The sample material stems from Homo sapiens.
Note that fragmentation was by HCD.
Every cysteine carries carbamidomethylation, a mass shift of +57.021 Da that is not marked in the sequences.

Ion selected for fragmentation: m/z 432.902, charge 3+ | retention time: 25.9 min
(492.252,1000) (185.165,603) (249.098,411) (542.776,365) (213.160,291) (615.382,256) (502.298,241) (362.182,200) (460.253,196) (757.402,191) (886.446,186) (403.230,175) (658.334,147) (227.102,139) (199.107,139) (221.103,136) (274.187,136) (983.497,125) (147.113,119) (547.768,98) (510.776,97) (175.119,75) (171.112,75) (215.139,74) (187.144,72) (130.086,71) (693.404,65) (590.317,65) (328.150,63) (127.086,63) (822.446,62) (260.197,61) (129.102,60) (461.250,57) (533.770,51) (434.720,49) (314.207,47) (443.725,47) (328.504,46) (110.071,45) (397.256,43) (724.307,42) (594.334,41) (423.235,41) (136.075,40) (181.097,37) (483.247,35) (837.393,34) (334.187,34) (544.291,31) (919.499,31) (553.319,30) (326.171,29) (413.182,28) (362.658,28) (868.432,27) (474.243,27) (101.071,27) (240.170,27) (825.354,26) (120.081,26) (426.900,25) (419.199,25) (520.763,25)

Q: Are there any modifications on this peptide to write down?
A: Yes, specifically oxidation on M8.

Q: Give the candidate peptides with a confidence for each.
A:
1) VLTPEVNM[Oxidation]HIK 0.99

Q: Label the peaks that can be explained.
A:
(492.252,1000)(y8 2+) (185.165,603)(a2) (249.098,411)(unknown) (542.776,365)(y9 2+) (213.160,291)(b2) (615.382,256)(unknown) (502.298,241)(unknown) (362.182,200)(unknown) (460.253,196)(y8-CH4SO 2+) (757.402,191)(y6) (886.446,186)(y7) (403.230,175)(unknown) (658.334,147)(y5) (227.102,139)(int. PE) (199.107,139)(int. TP) (221.103,136)(unknown) (274.187,136)(unknown) (983.497,125)(y8) (147.113,119)(y1) (547.768,98)(unknown) (510.776,97)(y9-CH4SO 2+) (175.119,75)(unknown) (171.112,75)(int. TP-CO) (215.139,74)(int. LT) (187.144,72)(int. LT-CO) (130.086,71)(y1-NH3) (693.404,65)(y6-CH4SO) (590.317,65)(y10-H2O 2+) (328.150,63)(int. TPE) (127.086,63)(unknown) (822.446,62)(y7-CH4SO) (260.197,61)(y2) (129.102,60)(y1-H2O) (461.250,57)(unknown) (533.770,51)(y9-H2O 2+) (434.720,49)(y7-H2O 2+) (314.207,47)(b3) (443.725,47)(y7 2+) (328.504,46)(y8 3+) (110.071,45)(immonium H) (397.256,43)(y3) (724.307,42)(int. PEVNM[Oxidation]H) (594.334,41)(y5-CH4SO) (423.235,41)(unknown) (136.075,40)(unknown) (181.097,37)(int. TP-H2O) (483.247,35)(y8-H2O 2+) (837.393,34)(unknown) (334.187,34)(unknown) (544.291,31)(y4) (919.499,31)(y8-CH4SO) (553.319,30)(unknown) (326.171,29)(int. PEV) (413.182,28)(unknown) (362.658,28)(unknown) (868.432,27)(y7-H2O) (474.243,27)(unknown) (101.071,27)(unknown) (240.170,27)(unknown) (825.354,26)(unknown) (120.081,26)(unknown) (426.900,25)(parent-H2O 3+) (419.199,25)(unknown) (520.763,25)(unknown)